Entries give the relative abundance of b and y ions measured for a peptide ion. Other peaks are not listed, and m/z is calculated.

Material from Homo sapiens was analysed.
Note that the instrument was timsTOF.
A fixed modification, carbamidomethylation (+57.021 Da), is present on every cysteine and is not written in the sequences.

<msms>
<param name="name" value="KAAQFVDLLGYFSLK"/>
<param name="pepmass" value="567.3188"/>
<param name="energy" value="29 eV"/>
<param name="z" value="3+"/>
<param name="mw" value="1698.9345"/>
<masses>399.235 546.303 657.361 714.382 715.390 760.399 827.466 873.483 940.550 1055.577</masses>
<heights>999 542 514 333 419 847 542 951 590 352</heights>
<ion>"b4" "b5" "y5" "y6" "y12^2+" "b7" "y7" "b8" "y8" "y9"</ion>
</msms>

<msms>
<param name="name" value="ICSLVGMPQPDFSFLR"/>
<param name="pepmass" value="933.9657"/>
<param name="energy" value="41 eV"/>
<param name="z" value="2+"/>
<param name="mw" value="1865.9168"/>
<masses>274.122 361.154 474.238 522.303 573.307 630.328 669.372 761.368 881.452 986.480 1083.533 1106.563 1237.603 1294.625 1393.693</masses>
<heights>424 371 349 393 447 473 331 999 248 358 398 482 164 230 310</heights>
<ion>"b2" "b3" "b4" "y4" "b5" "b6" "y5" "b7" "y7" "b9" "b10" "y9" "y10" "y11" "y12"</ion>
</msms>

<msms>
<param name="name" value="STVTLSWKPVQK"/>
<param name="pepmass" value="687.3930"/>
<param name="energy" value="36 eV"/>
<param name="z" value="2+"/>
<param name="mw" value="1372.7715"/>
<masses>189.087 275.171 288.155 374.240 389.203 471.293 502.287 589.319 599.388 775.398 785.467 872.499 903.493 985.583 1000.546 1086.631 1099.615 1185.699 1227.673</masses>
<heights>105 285 91 147 598 999 140 213 514 161 356 355 63 437 98 388 182 75 65</heights>
<ion>"b2" "y2" "b3" "y3" "b4" "y4" "b5" "b6" "y5" "b7" "y6" "y7" "b8" "y8" "b9" "y9" "b10" "y10" "b11"</ion>
</msms>